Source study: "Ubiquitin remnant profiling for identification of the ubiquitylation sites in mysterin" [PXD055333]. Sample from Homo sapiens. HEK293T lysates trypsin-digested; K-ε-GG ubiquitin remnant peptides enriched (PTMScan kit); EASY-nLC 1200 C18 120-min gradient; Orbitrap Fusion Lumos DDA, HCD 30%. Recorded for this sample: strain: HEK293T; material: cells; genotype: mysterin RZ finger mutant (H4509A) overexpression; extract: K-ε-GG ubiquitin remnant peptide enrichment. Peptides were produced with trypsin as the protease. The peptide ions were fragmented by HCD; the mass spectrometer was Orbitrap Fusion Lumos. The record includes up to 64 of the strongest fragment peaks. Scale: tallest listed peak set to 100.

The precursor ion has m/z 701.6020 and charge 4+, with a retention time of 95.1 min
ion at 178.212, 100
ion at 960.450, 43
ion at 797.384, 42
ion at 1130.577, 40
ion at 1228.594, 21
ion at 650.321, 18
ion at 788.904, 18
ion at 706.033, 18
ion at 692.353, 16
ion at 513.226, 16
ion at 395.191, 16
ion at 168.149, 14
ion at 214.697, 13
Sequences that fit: {"IAPPEAPVTGYMFGK[+114.0429]GIYFADMVSK": "60%"}
Precursor neutral mass: 2802.379 Da
What each peak is: 395.19 is int(APPE), 650.32 is y6, 788.90 is y13^2+, 797.38 is y7, 960.45 is y8, 1130.58 is y10